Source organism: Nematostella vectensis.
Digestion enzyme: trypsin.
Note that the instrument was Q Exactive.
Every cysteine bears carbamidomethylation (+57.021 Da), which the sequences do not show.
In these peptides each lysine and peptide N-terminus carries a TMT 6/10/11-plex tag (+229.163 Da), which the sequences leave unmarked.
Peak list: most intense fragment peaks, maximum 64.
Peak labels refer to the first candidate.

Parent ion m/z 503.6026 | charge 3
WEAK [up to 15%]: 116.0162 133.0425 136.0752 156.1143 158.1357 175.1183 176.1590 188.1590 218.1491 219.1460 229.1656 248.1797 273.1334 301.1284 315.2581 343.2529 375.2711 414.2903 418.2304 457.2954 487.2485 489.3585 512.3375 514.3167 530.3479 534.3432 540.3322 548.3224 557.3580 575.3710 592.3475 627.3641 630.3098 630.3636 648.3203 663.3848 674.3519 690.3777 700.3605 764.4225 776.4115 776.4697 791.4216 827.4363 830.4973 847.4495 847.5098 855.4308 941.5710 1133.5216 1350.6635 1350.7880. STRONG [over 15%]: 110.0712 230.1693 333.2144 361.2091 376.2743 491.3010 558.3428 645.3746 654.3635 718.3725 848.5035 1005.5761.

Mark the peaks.
376.2743 y1 +K
491.3010 y2 +D
654.3635 y3 +Y
791.4216 y4 +H
343.2529 b1 +I
457.2954 b2 +N
558.3428 b3 +T
718.3725 b4 +C
855.4308 b5 +H
1133.5216 b7 +YD
540.3322 b3-H2O
700.3605 b4-H2O
315.2581 a1
530.3479 a3
690.3777 a4
827.4363 a5
273.1334 internal HY-CO
301.1284 internal HY
110.0712 immonium H
133.0425 immonium C(cam)
136.0752 immonium Y
230.1693 tag ion

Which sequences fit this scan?
1. INTCHYDK (confidence 99%)

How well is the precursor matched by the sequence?
Calculated m/z 503.6026 implies an error of +0.1 ppm.

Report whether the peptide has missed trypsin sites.
Missed sites: 0.

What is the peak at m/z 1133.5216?
The peak at m/z 1133.5216 comes from b7, that is, the first 7 residues (INTCHYD), charge 1+.